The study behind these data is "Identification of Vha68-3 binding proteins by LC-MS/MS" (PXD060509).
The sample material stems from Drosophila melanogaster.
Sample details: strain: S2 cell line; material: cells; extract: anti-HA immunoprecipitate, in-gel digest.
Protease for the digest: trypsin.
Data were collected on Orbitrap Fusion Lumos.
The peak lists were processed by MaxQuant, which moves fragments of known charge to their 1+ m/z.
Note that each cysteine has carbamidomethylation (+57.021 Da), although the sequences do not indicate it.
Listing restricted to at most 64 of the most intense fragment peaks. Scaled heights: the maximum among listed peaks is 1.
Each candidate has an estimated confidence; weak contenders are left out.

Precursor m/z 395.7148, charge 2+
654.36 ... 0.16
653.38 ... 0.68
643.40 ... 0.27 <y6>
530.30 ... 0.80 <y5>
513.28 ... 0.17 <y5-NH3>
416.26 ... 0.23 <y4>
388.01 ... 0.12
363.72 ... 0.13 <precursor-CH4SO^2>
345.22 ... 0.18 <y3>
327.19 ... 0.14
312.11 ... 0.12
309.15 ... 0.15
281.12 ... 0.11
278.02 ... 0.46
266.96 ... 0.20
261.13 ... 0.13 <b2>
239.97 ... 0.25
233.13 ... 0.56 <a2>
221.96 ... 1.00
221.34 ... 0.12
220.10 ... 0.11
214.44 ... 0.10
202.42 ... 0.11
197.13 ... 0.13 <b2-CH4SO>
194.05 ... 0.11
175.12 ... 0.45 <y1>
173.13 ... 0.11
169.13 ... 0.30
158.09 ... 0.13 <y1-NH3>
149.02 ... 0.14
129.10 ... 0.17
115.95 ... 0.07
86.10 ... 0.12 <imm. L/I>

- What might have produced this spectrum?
  - M(ox)LNAGIR (near certain, 99%)

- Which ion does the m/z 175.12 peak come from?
  The ion y1 gives the peak at m/z 175.12; it corresponds to the last residue (R), charge 1+.

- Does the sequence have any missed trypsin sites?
  The peptide contains none.

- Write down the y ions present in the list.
  y1, y3, y4, y5 and y6.